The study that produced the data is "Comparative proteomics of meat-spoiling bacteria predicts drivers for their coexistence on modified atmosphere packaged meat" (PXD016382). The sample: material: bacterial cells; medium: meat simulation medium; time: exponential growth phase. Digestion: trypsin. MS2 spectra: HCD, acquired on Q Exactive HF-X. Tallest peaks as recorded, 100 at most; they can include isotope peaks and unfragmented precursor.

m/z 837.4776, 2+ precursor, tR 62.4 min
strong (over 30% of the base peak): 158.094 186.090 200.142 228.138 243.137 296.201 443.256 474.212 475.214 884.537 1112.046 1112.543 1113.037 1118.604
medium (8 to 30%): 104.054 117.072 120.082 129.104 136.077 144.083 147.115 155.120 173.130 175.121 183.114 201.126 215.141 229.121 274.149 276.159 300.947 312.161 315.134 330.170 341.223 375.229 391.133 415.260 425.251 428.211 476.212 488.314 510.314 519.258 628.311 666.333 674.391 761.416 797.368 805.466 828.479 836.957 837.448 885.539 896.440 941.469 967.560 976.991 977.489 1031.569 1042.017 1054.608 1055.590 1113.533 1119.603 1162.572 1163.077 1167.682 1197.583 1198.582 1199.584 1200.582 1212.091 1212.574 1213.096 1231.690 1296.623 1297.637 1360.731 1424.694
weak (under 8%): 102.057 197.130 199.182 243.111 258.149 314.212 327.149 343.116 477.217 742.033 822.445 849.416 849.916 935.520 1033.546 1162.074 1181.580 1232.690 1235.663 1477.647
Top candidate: LSLEISM[+15.9949]PLWLVEK, confident, 99%
PTMs: oxidation on M7
Elemental formula: C78H128N16O22S
Precursor error: +17.7 ppm
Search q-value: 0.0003
Protein: 16S rRNA (cytosine(967)-C(5))-methyltransferase (rsmB, A0AAW9JV06)
Protein positions: 159-172
Stretches of unproven order: L1-S2, P8-L9
Peak identities: {"884.537": "y(7)", "1118.604": "y(9)", "443.256": "b(4)", "296.201": "b(3)-H2O", "201.126": "b(2)", "1231.690": "y(10)", "330.170": "internal SLE", "488.314": "y(4)", "1054.608": "y(9)-CH4SO", "1119.603": "y(9) isotope", "147.115": "y(1)", "183.114": "b(2)-H2O", "129.104": "y(1)-H2O", "276.159": "y(2)", "885.539": "y(7) isotope", "1031.569": "y(8)", "415.260": "a(4)", "375.229": "y(3)", "173.130": "a(2)", "674.391": "y(5)", "1360.731": "y(11)", "104.054": "immonium M", "510.314": "internal PLWL", "312.161": "internal SLE-H2O", "102.057": "immonium E", "1232.690": "y(10) isotope", "314.212": "b(3)", "258.149": "y(2)-H2O"}